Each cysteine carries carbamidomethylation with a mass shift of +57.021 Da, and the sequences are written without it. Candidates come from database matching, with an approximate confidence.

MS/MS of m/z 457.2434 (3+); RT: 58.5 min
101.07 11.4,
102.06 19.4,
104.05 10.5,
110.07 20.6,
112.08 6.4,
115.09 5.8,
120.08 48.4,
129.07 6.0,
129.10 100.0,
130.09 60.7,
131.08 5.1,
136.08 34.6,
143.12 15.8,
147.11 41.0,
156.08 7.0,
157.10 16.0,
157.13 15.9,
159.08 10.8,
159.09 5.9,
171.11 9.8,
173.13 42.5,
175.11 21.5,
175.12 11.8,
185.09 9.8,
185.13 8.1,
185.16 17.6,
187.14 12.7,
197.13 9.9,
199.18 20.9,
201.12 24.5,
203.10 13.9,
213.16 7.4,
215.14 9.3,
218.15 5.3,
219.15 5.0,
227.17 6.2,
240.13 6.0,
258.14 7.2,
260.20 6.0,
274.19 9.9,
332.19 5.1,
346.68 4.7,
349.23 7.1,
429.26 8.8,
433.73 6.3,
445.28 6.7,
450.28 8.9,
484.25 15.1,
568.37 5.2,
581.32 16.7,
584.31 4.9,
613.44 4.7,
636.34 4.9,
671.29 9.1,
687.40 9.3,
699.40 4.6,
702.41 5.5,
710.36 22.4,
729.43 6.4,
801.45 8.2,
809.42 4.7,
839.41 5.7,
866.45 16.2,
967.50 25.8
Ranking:
* TTTVTGVEMFRK | high
Modifications: none
Calculated monoisotopic mass: 1368.7071 Da
Backbone bonds with an ion: 8 of 11
Fragment assignments:
101.07 11.4 [?],
102.06 19.4 [imm E],
104.05 10.5 [imm M],
110.07 20.6 [?],
112.08 6.4 [?],
115.09 5.8 [?],
120.08 48.4 [imm F],
129.07 6.0 [?],
129.10 100.0 [y1-H2O+],
130.09 60.7 [y1-NH3+],
131.08 5.1 [?],
136.08 34.6 [?],
143.12 15.8 [?],
147.11 41.0 [y1+],
156.08 7.0 [?],
157.10 16.0 [?],
157.13 15.9 [?],
159.08 10.8 [?],
159.09 5.9 [?],
171.11 9.8 [?],
173.13 42.5 [?],
175.11 21.5 [a2+],
175.12 11.8 [?],
185.09 9.8 [b2-H2O+],
185.13 8.1 [?],
185.16 17.6 [?],
187.14 12.7 [?],
197.13 9.9 [?],
199.18 20.9 [?],
201.12 24.5 [?],
203.10 13.9 [b2+],
213.16 7.4 [?],
215.14 9.3 [?],
218.15 5.3 [?],
219.15 5.0 [?],
227.17 6.2 [?],
240.13 6.0 [int. VTG-H2O],
258.14 7.2 [int. VTG],
260.20 6.0 [?],
274.19 9.9 [?],
332.19 5.1 [?],
346.68 4.7 [y5-H2O++],
349.23 7.1 [?],
429.26 8.8 [?],
433.73 6.3 [y7++],
445.28 6.7 [?],
450.28 8.9 [y3+],
484.25 15.1 [y8++],
568.37 5.2 [?],
581.32 16.7 [y4+],
584.31 4.9 [y10++],
613.44 4.7 [?],
636.34 4.9 [?],
671.29 9.1 [?],
687.40 9.3 [?],
699.40 4.6 [?],
702.41 5.5 [?],
710.36 22.4 [y5+],
729.43 6.4 [?],
801.45 8.2 [?],
809.42 4.7 [y6+],
839.41 5.7 [?],
866.45 16.2 [y7+],
967.50 25.8 [y8+]

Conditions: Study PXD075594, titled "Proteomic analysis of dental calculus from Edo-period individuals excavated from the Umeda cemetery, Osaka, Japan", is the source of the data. Calculus (<10 mg) decalcified with EDTA (Tryps-IN protocol); EDTA supernatant and washed pellet fractions digested with trypsin and Lys-C, C18 StageTip cleanup; LC-MS/MS on Orbitrap Q Exactive Plus. Recorded for this sample: organism: Homo sapiens; material: dental calculus (archaeological). Enzymatic digestion was performed using trypsin. Spectra were acquired by HCD fragmentation; the instrument was Q Exactive Plus.